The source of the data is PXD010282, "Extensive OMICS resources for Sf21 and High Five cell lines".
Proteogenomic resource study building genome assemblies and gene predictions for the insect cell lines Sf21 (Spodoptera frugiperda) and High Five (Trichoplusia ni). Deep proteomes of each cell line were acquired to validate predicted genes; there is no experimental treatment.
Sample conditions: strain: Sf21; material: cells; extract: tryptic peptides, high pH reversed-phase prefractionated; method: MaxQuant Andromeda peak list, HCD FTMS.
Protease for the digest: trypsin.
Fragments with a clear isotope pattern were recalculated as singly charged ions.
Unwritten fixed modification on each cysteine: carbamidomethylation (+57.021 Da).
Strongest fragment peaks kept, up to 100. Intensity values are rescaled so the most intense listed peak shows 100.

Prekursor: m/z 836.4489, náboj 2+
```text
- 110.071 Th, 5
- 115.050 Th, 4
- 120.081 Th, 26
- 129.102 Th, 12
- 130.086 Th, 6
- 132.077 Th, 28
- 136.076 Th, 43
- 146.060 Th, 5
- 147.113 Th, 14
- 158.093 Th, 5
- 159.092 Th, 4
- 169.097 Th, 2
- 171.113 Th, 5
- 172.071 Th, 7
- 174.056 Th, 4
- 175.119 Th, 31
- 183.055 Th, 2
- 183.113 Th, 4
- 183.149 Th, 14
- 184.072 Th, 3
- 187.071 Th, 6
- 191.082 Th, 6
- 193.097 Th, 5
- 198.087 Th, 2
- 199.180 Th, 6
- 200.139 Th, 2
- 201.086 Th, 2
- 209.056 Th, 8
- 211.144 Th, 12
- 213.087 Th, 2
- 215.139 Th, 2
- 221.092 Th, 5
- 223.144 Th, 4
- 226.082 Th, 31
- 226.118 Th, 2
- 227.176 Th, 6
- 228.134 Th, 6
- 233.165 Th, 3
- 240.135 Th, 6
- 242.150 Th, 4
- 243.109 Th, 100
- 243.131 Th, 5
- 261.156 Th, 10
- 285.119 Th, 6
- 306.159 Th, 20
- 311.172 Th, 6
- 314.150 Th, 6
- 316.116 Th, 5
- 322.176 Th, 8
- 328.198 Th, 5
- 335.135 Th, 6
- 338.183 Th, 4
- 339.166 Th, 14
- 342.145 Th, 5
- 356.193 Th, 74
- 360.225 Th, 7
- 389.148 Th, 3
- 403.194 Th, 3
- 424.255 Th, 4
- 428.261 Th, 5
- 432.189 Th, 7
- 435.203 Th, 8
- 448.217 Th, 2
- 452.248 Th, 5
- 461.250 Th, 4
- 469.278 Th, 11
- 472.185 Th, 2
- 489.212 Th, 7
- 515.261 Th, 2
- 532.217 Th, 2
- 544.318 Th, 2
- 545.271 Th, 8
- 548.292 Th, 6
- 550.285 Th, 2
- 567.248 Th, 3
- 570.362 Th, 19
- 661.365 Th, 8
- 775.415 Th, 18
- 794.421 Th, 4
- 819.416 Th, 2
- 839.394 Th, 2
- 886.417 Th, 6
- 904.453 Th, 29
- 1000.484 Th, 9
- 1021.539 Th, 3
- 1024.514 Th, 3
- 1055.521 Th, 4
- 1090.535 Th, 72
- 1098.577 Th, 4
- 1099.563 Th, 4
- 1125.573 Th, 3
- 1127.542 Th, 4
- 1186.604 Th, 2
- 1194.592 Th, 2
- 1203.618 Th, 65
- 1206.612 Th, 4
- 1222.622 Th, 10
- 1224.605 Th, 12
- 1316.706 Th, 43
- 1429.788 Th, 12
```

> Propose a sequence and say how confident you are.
{"NQLLLWENLLEMR": "99%"}

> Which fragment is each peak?
243.109 -> b2, 356.193 -> b3, 1090.535 -> y8, 1203.618 -> y9, 1316.706 -> y10, 226.082 -> b2-NH3, 175.119 -> y1, 904.453 -> y7, 306.159 -> y2, 775.415 -> y6, 339.166 -> b3-NH3, 1429.788 -> y11, 469.278 -> b4, 435.203 -> y3, 661.365 -> y5, 227.176 -> int. LL, 548.292 -> y4, 228.134 -> int. NL, 199.180 -> int. LL-CO, 452.248 -> b4-NH3, 158.093 -> y1-NH3, 328.198 -> a3, 338.183 -> b3-H2O, 242.150 -> int. QL, 159.092 -> immonium W, 200.139 -> int. NL-CO